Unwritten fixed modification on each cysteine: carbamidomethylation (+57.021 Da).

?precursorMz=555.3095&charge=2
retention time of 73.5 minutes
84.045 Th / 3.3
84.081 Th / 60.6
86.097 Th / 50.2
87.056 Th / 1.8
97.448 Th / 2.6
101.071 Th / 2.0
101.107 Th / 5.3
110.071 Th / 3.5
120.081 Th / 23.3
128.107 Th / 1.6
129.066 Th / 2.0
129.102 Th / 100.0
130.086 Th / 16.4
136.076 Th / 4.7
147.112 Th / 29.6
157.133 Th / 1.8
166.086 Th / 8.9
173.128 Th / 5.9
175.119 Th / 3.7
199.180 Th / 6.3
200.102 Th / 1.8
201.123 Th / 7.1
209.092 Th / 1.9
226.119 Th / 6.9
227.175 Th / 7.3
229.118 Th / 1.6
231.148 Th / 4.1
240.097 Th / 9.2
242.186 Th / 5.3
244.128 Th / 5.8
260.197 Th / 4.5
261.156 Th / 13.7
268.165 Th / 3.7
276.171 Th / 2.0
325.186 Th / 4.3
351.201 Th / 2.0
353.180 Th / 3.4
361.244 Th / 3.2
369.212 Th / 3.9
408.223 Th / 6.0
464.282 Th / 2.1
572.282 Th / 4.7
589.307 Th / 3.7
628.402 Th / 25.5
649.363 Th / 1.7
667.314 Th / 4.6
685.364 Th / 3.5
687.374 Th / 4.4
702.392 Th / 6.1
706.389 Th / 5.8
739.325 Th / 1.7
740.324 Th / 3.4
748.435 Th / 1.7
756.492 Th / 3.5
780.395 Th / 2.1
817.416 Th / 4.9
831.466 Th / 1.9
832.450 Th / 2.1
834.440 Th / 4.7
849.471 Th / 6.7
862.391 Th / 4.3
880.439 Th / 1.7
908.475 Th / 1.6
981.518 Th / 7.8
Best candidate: KFQANIFNK
Chance of being right: 0.99
Molecular formula: C52H80N14O13 | Error: +1.4 ppm | Intensity explained: 68% | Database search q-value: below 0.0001 | Neutral mass: 1108.604 Da | Order taken from the database: A4-N5
Fragment assignments: y1 147.112, y2 261.156, y3 408.223, y6 706.389, y7 834.440, y8 981.518, b2 276.171, b5 589.307, b6 702.392, b7 849.471, y1-H2O 129.102, y1-NH3 130.086, y2-NH3 244.128, y7-NH3 817.416, b5-NH3 572.282, b6-NH3 685.364, a1 101.107, imm. Q-NH3 84.045, imm. K-NH3 84.081, imm. L/I 86.097, imm. N 87.056, imm. Q 101.071, imm. F 120.081

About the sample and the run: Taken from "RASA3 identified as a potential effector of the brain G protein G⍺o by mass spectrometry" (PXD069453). Organism: Mus musculus. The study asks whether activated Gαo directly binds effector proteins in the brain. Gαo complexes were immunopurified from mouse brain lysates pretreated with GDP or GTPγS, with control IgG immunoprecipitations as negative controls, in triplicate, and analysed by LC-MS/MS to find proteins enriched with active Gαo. The sample: material: whole brain lysate immunoprecipitate; treatment: control IgG IP; extract: gel plug in-gel tryptic digest. Digest: trypsin. What were the spectra measured on? Q Exactive Plus.